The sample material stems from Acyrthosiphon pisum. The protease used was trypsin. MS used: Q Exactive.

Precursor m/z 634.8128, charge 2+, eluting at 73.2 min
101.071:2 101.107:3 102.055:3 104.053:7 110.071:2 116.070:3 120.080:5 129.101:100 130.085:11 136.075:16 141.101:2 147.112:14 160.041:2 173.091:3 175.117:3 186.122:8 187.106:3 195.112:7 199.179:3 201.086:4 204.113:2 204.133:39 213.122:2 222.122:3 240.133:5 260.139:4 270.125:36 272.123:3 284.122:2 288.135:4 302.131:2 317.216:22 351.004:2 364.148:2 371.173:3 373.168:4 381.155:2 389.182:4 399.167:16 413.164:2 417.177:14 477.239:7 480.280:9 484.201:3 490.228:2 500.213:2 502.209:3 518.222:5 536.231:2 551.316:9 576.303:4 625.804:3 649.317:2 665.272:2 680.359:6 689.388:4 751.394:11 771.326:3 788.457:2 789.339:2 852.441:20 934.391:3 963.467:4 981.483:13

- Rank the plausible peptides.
  - (fo)-MKETAEAYLGK	highly likely

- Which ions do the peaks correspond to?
  101.107: immonium K
102.055: immonium E
104.053: immonium M
129.101: y1-H2O
130.085: y1-NH3
136.075: immonium Y
147.112: y1
160.041: b1
173.091: int. TA
186.122: y2-H2O
187.106: y2-NH3
201.086: int. AE
204.133: y2
260.139: a2
270.125: b2-H2O
272.123: int. AEA
284.122: int. ETA-H2O
288.135: b2
302.131: int. ETA
317.216: y3
364.148: int. EAY
373.168: int. TAEA
389.182: a3
399.167: b3-H2O
417.177: b3
480.280: y4
490.228: a4
500.213: b4-H2O
518.222: b4
551.316: y5
625.804: parent-H2O++
680.359: y6
751.394: y7
771.326: b7-H2O
789.339: b7
852.441: y8
934.391: b8-H2O
963.467: y9-H2O
981.483: y9

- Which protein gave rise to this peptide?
  Heat shock 70 kDa protein cognate 4 (A0A8R2A5A3), residues 128 to 138; the same sequence is also encoded elsewhere (other genes: 2).

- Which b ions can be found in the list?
  b1, b2, b3, b4 and b7.

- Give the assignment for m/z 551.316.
  The ion at m/z 551.316 is y5, corresponding to the last 5 residues (AYLGK), charge 1+.